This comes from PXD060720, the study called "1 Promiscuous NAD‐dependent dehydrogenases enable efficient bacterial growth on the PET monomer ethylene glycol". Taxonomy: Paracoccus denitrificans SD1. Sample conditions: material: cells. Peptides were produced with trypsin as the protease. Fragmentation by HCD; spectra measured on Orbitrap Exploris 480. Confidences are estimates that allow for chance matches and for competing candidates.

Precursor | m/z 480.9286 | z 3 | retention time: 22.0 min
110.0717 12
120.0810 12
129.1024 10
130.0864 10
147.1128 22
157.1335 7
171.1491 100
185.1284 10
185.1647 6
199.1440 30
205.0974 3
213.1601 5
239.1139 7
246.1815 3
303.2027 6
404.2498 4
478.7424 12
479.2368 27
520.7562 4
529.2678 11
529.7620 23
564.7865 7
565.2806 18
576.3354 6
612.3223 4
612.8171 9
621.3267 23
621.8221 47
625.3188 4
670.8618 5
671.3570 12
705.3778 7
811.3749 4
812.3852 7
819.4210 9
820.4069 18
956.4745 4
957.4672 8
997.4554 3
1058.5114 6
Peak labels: 147.11 y1 +K; 246.18 y2 +V; 303.20 y3 +G; 404.25 y4 +T; 576.34 y6 +TA; 705.38 y7 +E; 820.41 y8 +N(+0.98); 957.47 y9 +H; 479.24 y9^2; 1058.51 y10 +T; 529.76 y10^2; 565.28 y11^2 +A; 621.82 y12^2 +L; 671.36 y13^2 +V; 199.14 b2 +VV; 129.10 y1-H2O; 130.09 y1-NH3; 520.76 y10-H2O^2; 612.82 y12-H2O^2; 171.15 a2; 157.13 LA-CO internal; 185.13 LA internal; 185.16 VL-CO internal; 213.16 VL internal; 239.11 TH internal; 110.07 imm. H
Proposed peptides:
* VVLATHN(+0.98)ETATGVK | high
Calculated mass: 1439.7620 Da | Observed mass: 1439.764 Da | Order not shown by the fragments: T9-A10